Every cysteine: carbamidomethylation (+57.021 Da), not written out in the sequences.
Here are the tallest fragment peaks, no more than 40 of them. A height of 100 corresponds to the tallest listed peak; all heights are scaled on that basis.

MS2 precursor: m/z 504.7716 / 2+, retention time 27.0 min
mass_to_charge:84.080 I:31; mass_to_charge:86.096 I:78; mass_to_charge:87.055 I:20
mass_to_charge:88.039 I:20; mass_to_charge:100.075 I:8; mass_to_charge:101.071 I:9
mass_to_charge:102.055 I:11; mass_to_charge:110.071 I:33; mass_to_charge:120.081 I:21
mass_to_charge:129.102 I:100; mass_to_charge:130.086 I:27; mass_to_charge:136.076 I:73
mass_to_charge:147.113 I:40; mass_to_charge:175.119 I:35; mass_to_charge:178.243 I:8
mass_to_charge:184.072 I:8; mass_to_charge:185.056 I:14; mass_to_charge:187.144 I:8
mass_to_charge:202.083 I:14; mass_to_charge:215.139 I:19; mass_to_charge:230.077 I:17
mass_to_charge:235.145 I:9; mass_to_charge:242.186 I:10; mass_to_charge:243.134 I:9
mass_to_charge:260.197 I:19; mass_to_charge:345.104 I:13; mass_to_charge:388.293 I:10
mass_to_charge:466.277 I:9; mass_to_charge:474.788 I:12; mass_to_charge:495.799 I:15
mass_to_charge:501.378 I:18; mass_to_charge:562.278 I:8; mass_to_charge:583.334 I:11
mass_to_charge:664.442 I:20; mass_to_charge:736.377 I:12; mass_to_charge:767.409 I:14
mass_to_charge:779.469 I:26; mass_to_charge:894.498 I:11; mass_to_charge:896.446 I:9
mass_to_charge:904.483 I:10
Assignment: NDDYLKLK 99%
Formula: C45H73N11O15
Calculated mass: 1007.5288 Da
Matched intensity: 65%
Bonds covered: 7 of 7
Precursor neutral mass: 1007.529 Da
Residues whose order the peaks leave open: none
Peak identities: {"imm K-NH3": 84.080, "imm L/I": 86.096, "a1": 87.055, "imm D": 88.039, "y1-H2O": 129.102, "y1-NH3": 130.086, "imm Y": 136.076, "y1": 147.113, "a2": 202.083, "b2": 230.077, "y2-H2O": 242.186, "y2": 260.197, "b3": 345.104, "y3": 388.293, "y4": 501.378, "y5": 664.442, "y6": 779.469, "y7": 894.498}

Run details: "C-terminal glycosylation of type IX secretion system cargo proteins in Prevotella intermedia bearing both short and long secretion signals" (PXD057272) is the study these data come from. Sample organism: Prevotella intermedia ATCC 25611 = DSM 20706. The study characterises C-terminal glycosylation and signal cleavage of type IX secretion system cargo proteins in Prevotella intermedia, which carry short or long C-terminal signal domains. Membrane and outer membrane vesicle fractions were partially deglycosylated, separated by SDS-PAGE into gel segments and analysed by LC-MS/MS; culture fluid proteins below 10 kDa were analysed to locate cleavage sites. Sample conditions: strain: ATCC 25611; medium: brain-heart infusion and tryptic soy broth with hemin, vitamin K and cysteine; time: 24 h growth. The digesting enzyme was trypsin. Instrument: Orbitrap Fusion Lumos.